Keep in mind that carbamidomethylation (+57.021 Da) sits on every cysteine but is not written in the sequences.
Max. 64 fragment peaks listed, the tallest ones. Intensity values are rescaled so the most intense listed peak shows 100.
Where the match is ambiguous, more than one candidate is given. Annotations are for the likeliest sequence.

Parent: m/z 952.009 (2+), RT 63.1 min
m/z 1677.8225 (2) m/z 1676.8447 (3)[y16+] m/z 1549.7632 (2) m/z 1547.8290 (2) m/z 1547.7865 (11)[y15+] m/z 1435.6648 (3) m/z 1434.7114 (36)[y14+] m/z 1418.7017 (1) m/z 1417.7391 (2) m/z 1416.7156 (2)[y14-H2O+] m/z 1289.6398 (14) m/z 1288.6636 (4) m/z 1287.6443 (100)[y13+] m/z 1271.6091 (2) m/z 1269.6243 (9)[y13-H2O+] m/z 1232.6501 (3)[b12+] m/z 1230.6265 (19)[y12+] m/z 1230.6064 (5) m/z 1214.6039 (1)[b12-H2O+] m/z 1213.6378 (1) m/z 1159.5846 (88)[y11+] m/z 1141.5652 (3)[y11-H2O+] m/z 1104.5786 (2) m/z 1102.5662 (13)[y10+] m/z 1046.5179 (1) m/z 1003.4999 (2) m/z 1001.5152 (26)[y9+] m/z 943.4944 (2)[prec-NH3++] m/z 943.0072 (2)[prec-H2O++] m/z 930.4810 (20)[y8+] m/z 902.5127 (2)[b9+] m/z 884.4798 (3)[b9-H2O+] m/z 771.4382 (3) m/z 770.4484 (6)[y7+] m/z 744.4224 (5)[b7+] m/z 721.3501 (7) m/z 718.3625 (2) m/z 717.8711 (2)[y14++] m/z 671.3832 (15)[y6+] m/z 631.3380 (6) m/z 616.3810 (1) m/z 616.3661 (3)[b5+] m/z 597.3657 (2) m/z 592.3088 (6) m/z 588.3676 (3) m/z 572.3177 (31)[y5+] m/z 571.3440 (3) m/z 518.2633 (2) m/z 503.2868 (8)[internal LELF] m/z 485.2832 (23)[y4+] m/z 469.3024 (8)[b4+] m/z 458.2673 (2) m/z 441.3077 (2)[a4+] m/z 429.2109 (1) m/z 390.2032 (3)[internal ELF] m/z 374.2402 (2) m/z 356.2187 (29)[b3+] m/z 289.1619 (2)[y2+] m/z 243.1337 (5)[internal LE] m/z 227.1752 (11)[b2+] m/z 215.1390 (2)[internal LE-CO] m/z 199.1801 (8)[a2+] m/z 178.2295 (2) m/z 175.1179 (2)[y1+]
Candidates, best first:
  LLELFGAGTACVVSPVNR | firm
PTMs: only the fixed ones; Elemental formula: C84H139N23O25S; Share of listed intensity explained: 85%; From protein: Branched-chain-amino-acid aminotransferase (Bcat, Q9VYD5); Location: 382-399; Protein's organism: Drosophila melanogaster; Order not fixed by the main ion series: P15-V16

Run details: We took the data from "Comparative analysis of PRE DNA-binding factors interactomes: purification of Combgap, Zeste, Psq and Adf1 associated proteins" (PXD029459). The sample was taken from Drosophila melanogaster. Protease used: trypsin. Recorded on Orbitrap Fusion Lumos.